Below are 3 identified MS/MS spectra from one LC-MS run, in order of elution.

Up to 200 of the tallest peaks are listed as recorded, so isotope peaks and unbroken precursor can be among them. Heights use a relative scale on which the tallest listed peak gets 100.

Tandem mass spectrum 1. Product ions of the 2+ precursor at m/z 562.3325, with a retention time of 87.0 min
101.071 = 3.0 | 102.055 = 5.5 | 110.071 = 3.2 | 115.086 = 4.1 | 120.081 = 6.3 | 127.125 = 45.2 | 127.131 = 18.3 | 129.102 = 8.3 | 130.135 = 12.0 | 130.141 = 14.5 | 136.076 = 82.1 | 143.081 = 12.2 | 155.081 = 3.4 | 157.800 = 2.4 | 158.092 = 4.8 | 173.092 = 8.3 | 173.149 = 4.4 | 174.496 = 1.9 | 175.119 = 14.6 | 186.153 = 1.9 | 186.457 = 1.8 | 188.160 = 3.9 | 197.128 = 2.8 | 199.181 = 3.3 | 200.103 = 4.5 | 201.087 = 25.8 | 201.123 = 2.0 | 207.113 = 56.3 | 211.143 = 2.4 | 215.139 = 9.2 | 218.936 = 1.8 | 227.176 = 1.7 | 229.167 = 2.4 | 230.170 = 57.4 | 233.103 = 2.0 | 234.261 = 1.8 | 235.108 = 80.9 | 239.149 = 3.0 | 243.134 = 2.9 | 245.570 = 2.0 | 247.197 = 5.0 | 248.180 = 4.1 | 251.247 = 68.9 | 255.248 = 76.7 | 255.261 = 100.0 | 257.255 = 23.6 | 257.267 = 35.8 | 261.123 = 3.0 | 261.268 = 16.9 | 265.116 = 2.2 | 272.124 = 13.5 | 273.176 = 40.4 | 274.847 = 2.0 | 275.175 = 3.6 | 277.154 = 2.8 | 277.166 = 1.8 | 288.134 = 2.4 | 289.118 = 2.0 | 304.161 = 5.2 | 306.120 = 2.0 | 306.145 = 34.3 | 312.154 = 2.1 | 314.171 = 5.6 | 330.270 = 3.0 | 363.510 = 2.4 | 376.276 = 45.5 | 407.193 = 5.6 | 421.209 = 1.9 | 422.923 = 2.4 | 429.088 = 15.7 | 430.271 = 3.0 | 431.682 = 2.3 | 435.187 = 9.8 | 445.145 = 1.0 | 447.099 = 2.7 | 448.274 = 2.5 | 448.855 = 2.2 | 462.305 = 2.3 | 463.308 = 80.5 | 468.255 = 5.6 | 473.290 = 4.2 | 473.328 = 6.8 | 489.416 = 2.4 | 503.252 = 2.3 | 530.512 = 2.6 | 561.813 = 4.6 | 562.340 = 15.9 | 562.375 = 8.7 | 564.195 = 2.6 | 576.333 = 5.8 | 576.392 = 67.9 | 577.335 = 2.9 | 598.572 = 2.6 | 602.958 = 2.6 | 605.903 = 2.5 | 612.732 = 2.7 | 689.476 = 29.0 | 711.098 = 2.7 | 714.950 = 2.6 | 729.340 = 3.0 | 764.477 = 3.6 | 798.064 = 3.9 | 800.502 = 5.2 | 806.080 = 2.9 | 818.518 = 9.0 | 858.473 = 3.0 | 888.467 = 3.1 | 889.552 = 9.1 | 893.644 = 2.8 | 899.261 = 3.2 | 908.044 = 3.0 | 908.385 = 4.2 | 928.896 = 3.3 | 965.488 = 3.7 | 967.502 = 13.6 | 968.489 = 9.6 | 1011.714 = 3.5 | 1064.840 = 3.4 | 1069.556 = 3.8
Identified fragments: 376.28 = y1; 463.31 = y2; 576.39 = y3; 689.48 = y4; 818.52 = y5; 889.55 = y6; 235.11 = b2; 306.15 = b3; 435.19 = b4; 800.50 = y5-H2O; 288.13 = b3-H2O; 207.11 = a2; 407.19 = a4; 272.12 = int. AAE; 314.17 = int. AEI; 102.06 = immonium E; 136.08 = immonium Y; 230.17 = tag ion; 127.13 = tag reporter; 127.13 = tag reporter; 130.14 = tag reporter; 130.14 = tag reporter
Rank 1: YAAEILSK[+229.1629] [confident, 99%]
Molecular formula: C49[13C]4H87N10[15N]O15; Bond coverage: 6 of 7; Neutral mass: 1122.650 Da

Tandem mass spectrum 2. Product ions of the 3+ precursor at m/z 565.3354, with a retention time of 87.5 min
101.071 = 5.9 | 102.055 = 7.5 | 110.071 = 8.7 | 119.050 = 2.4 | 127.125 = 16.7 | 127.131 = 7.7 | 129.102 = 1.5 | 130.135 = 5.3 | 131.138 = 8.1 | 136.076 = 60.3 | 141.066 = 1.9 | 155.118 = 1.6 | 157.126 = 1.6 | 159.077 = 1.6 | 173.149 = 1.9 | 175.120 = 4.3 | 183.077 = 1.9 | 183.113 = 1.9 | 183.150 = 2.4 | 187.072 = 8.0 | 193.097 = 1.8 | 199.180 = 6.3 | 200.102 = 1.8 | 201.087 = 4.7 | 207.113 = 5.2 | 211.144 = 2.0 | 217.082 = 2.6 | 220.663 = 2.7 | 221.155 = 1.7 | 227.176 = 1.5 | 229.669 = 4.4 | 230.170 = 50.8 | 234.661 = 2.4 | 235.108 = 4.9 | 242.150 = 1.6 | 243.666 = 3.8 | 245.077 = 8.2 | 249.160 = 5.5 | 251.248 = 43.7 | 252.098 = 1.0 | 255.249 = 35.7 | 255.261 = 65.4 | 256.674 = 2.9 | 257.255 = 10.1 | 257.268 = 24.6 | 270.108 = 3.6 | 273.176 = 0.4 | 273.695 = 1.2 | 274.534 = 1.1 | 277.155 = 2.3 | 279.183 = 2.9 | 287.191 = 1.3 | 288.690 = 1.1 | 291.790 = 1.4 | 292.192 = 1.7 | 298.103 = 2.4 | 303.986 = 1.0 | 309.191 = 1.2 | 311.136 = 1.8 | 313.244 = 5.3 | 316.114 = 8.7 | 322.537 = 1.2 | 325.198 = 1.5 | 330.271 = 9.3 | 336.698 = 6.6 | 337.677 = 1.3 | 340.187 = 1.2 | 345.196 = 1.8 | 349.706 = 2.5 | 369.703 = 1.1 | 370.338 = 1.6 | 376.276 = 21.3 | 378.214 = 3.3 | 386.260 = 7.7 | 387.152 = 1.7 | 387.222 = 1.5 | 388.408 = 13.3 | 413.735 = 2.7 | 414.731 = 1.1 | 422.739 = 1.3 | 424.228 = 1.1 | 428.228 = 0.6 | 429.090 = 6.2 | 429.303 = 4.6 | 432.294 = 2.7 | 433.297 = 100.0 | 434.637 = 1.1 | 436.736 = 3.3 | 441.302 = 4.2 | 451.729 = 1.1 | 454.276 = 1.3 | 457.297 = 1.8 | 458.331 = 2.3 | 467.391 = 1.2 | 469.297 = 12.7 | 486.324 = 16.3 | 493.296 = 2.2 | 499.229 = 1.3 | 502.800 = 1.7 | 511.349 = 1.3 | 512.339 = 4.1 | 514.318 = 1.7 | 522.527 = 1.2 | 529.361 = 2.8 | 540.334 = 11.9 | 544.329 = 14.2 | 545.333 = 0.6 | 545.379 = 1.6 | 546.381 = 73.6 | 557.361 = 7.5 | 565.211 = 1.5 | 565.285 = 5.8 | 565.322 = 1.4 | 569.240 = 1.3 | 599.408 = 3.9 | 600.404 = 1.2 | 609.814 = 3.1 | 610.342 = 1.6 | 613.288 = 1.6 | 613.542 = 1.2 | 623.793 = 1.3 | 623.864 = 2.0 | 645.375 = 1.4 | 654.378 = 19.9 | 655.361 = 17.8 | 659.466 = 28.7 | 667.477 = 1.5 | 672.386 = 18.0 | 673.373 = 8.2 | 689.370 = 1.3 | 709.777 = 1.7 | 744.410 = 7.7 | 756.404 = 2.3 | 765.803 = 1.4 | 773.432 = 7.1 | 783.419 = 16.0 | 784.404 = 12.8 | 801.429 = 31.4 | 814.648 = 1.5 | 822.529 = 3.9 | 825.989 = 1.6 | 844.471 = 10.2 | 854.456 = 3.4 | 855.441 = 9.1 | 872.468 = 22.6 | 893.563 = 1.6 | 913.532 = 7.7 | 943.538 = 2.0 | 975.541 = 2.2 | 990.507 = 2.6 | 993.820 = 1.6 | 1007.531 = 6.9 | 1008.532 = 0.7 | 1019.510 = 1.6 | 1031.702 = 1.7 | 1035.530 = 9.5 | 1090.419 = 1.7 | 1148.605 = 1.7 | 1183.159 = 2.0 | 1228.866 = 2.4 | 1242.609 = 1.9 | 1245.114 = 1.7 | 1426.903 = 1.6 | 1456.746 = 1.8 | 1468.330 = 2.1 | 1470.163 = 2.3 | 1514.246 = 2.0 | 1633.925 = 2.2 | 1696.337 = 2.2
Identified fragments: 376.28 = y1; 433.30 = y2; 546.38 = y3; 273.70 = y3^2; 659.47 = y4; 822.53 = y5; 893.56 = y6; 486.32 = b2; 243.67 = b2^2; 557.36 = b3; 279.18 = b3^2; 672.39 = b4; 336.70 = b4^2; 801.43 = b5; 872.47 = b6; 436.74 = b6^2; 1035.53 = b7; 1148.61 = b8; 502.80 = y7-H2O^2; 469.30 = b2-NH3; 234.66 = b2-H2O^2; 540.33 = b3-NH3; 654.38 = b4-H2O; 655.36 = b4-NH3; 783.42 = b5-H2O; 784.40 = b5-NH3; 854.46 = b6-H2O; 855.44 = b6-NH3; 428.23 = b6-NH3^2; 101.07 = a1; 458.33 = a2; 529.36 = a3; 773.43 = a5; 844.47 = a6; 1007.53 = a7; 159.08 = int. AD-CO; 183.08 = int. EA-H2O; 187.07 = int. AD; 199.18 = int. LI-CO; 201.09 = int. EA; 207.11 = int. AY-CO; 217.08 = int. DE-CO; 227.18 = int. LI; 235.11 = int. AY; 245.08 = int. DE; 249.16 = int. YL-CO; 277.16 = int. YL; 298.10 = int. ADE-H2O; 316.11 = int. ADE; 387.15 = int. ADEA; 429.30 = int. K[+229.1629]A; 544.33 = int. K[+229.1629]AD; 673.37 = int. K[+229.1629]ADE; 102.06 = immonium E; 136.08 = immonium Y; 230.17 = tag ion; 127.13 = tag reporter; 127.13 = tag reporter; 130.14 = tag reporter; 131.14 = tag reporter; 545.33 = int. K[+229.1629]AD isotope; 1008.53 = a7 isotope
Rank 1: QK[+229.1629]ADEAYLIGK[+229.1629] [confident, 99%]
Molecular formula: C71[13C]8H130N16[15N]2O22; Bond coverage: 9 of 10; Neutral mass: 1692.984 Da

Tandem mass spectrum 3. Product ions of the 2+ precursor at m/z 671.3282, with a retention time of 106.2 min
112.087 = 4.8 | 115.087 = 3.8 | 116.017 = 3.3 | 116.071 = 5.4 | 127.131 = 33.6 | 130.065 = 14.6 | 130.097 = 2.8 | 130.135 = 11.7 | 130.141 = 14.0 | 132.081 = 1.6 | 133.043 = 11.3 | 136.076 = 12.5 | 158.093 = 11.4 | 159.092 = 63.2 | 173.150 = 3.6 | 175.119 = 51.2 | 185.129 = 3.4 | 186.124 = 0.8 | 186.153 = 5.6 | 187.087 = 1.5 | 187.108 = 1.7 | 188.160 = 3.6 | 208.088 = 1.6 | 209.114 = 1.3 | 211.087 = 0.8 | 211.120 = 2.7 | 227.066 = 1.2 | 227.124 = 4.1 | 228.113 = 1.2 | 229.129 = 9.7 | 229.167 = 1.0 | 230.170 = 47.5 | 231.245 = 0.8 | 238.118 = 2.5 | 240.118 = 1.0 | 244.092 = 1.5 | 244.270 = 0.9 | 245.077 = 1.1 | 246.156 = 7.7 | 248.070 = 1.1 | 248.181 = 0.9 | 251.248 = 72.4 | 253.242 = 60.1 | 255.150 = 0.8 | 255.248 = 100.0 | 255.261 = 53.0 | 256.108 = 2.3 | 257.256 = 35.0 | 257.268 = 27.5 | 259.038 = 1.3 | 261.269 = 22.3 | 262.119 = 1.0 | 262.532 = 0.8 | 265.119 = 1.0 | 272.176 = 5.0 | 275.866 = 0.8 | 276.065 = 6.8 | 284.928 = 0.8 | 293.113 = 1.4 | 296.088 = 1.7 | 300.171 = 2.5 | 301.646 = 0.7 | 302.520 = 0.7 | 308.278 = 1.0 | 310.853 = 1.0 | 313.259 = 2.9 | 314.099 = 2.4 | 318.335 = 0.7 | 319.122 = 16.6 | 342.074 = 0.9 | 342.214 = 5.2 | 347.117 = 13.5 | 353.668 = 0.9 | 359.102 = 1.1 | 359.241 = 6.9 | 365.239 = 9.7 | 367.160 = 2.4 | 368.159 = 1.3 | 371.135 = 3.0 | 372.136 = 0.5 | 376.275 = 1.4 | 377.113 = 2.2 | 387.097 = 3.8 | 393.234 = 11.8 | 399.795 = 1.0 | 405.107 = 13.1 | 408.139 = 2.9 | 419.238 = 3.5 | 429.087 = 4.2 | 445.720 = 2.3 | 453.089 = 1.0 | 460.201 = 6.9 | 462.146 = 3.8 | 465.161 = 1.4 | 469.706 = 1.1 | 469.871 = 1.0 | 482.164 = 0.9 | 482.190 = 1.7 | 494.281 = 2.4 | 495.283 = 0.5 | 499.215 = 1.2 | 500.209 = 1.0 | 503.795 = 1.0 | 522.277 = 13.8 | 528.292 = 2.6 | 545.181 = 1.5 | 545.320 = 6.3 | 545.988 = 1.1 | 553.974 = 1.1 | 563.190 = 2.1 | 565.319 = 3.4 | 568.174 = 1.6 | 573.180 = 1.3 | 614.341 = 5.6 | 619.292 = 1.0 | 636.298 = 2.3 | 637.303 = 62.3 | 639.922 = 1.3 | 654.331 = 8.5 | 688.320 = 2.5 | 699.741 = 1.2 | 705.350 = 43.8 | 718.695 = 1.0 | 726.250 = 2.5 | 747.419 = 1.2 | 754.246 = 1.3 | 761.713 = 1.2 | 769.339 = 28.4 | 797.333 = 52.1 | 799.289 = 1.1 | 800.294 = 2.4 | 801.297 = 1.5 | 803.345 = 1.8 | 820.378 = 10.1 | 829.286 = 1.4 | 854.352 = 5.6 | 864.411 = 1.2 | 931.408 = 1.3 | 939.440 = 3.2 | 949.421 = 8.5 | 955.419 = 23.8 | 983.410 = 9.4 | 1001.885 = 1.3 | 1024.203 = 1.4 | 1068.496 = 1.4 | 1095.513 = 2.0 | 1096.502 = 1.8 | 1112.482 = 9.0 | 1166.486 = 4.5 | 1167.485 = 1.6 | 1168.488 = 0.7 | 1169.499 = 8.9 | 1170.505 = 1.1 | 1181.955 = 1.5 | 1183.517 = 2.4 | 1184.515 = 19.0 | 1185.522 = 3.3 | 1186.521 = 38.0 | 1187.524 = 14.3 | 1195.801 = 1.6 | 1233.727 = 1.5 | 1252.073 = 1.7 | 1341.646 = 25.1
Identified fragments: 175.12 = y1; 246.16 = y2; 359.24 = y3; 545.32 = y4; 705.35 = y5; 820.38 = y6; 949.42 = y7; 393.23 = b1; 522.28 = b2; 637.30 = b3; 797.33 = b4; 983.41 = b5; 1096.50 = b6; 158.09 = y1-NH3; 229.13 = y2-NH3; 342.21 = y3-NH3; 528.29 = y4-NH3; 688.32 = y5-NH3; 803.35 = y6-NH3; 931.41 = y7-H2O; 619.29 = b3-H2O; 365.24 = a1; 494.28 = a2; 769.34 = a4; 955.42 = a5; 1068.50 = a6; 1341.65 = parent; 387.10 = int. EN[+0.9840]C[+57.0215]-H2O; 405.11 = int. EN[+0.9840]C[+57.0215]; 460.20 = int. C[+57.0215]WL; 462.15 = int. N[+0.9840]C[+57.0215]W; 112.09 = immonium R-NH3; 133.04 = immonium C(cam); 136.08 = immonium Y; 159.09 = immonium W; 230.17 = tag ion; 127.13 = tag reporter; 130.14 = tag reporter; 130.14 = tag reporter; 495.28 = a2 isotope
Rank 1: [+229.1629]-YEN[+0.9840]C[+57.0215]WLAR [confident, 99%]
Molecular formula: C57[13C]4H89N14[15N]O17S; Bond coverage: 7 of 7; Neutral mass: 1340.642 Da

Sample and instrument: Species: Cyprinodon variegatus. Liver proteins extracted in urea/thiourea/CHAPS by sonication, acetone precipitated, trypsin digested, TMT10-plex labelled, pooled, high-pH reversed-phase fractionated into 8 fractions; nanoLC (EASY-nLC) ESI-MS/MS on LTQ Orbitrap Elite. Sample details: run type: fraction series; material: liver; sex: male; TMT mix: 5 ethinyl estradiol 100 ng/L pools and 5 solvent control (DMSO) pools; time: 7 days exposure. Enzyme: trypsin. The data come from LTQ Orbitrap Elite.